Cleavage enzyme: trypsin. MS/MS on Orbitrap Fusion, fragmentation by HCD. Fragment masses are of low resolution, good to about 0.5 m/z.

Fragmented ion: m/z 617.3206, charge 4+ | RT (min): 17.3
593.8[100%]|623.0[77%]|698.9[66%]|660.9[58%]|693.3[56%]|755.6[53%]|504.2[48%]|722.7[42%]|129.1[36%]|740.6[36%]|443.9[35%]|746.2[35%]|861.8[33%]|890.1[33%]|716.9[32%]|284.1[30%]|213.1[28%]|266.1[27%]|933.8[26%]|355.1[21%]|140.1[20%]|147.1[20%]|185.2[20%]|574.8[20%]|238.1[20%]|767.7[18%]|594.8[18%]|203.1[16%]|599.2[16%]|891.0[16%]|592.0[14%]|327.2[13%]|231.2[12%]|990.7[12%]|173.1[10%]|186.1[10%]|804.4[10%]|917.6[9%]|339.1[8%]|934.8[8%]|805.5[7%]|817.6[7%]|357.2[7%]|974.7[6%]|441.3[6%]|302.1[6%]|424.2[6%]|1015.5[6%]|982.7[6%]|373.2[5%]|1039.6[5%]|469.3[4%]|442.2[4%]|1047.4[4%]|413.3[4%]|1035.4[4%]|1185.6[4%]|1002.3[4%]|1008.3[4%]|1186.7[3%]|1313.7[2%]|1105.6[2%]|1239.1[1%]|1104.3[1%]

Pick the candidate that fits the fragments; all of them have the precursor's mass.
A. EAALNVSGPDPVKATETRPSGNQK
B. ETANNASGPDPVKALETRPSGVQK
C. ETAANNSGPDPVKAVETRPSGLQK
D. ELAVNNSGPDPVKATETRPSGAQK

Candidate C.

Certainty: secure, 99%
Assignments:
593.8: y17^3+ or y11^2+
623.0: y18^3+
698.9: y20^3+
660.9: y19^3+
755.6: y14^2+
504.2: y14^3+
722.7: y21^3+
129.1: y1-18
443.9: y8^2+
746.2: y22^3+
861.8: y16^2+
890.1: y17^2+
284.1: b3-18
213.1: b2-18
933.8: y18^2+
355.1: b4-18
147.1: y1
574.8: y16^3+
203.1: a2
231.2: b2
990.7: y19^2+
804.4: y15-17^2+ or y15-18^2+
302.1: b3
1015.5: y9
373.2: b4
469.3: b5-18
1047.4: y20^2+
1185.6: y11
1186.7: y11 isotope
1313.7: y12